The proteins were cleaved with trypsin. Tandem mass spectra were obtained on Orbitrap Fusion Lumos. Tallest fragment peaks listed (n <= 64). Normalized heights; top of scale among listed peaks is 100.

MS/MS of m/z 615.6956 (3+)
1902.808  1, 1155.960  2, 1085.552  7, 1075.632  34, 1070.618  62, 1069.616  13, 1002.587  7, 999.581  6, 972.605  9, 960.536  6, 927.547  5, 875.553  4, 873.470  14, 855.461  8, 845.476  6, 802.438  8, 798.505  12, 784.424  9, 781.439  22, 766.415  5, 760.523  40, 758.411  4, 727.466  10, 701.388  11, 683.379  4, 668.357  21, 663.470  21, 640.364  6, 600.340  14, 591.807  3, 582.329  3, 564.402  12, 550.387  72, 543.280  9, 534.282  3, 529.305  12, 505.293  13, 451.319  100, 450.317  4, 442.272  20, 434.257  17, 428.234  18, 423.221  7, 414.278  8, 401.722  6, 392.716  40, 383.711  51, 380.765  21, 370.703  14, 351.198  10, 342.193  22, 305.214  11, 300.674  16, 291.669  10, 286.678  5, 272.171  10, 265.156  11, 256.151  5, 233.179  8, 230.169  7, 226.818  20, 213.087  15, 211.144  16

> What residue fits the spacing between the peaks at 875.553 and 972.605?
The match is proline (P): gap 97.052, residue mass 97.053.

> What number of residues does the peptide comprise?
12 residues long.

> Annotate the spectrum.
211.144 is PL internal; 213.087 is PD internal; 256.151 is b(2)-H2O 2+; 265.156 is b(2) 2+; 291.669 is b(3)-H2O 2+; 300.674 is b(3) 2+; 305.214 is cleaved tag; 342.193 is b(4)-H2O 2+; 351.198 is b(4) 2+; 380.765 is y(4) 2+; 392.716 is b(5)-H2O 2+; 401.722 is b(5) 2+; 414.278 is a(1); 423.221 is PDPL internal; 428.234 is b(6)-H2O 2+; 442.272 is b(1); 451.319 is y(1); 529.305 is b(2); 543.280 is b(8) 2+; 550.387 is y(2); 582.329 is b(3)-H2O; 591.807 is b(9) 2+; 600.340 is b(3); 663.470 is y(3); 683.379 is b(4)-H2O; 701.388 is b(4); 760.523 is y(4); 784.424 is b(5)-H2O; 802.438 is b(5); 845.476 is a(6); 855.461 is b(6)-H2O; 873.470 is b(6); 875.553 is y(5); 972.605 is y(6); 1085.552 is b(8)

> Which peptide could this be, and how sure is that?
(tmtpro)-HSATTAPDPLVK(tmtpro) 99%

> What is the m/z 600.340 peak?
The ion at m/z 600.340 is b(3), corresponding to the first 3 residues (HSA), charge 1+.

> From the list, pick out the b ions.
b1, b2, b3, b4, b5, b6, b8 and b9.

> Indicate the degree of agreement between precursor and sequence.
Taking 615.6957 as the calculated m/z, the error equals -0.2 ppm.